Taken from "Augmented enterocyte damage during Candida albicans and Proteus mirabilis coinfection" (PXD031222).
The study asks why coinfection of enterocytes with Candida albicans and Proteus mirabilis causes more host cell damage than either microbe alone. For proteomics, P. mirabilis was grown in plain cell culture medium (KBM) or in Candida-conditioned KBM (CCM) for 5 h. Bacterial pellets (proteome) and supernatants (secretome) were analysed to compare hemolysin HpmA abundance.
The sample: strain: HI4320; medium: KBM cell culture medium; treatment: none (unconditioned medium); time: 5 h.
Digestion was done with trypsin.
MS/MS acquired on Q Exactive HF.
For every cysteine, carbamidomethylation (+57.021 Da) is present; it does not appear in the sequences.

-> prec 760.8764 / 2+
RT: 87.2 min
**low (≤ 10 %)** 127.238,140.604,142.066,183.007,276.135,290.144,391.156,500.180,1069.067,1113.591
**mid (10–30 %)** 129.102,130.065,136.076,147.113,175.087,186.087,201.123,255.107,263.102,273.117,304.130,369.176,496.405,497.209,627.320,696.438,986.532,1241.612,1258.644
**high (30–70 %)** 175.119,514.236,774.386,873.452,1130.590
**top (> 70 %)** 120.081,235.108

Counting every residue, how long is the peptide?
The peptide is 13 residues long.

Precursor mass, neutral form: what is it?
Multiplying (m/z − 1.00728) by 2 gives a neutral mass of 1519.738 Da.

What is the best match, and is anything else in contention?
DFQGSIVFISHDR
Match probability: 99%
Other possibilities: -

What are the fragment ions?
mz,ion
120.081,imm. F
175.119,y1
186.087,internal-QG
201.123,internal-SI
235.108,a2
263.102,b2
273.117,y2-NH3
276.135,internal-FQ
290.144,y2
391.156,b3
497.209,y4-NH3
514.236,y4
627.320,y5
774.386,y6
873.452,y7
986.532,y8
1130.590,y10
1241.612,y11-NH3
1258.644,y11

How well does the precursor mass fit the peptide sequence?
Since the calculated m/z is 760.8782, the error works out to -2.4 ppm.

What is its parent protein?
ATP-binding protein Uup (uup, B4EVC7, Proteus mirabilis), residues 201 to 213.

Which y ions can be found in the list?
y1, y2, y4, y5, y6, y7, y8, y10 and y11.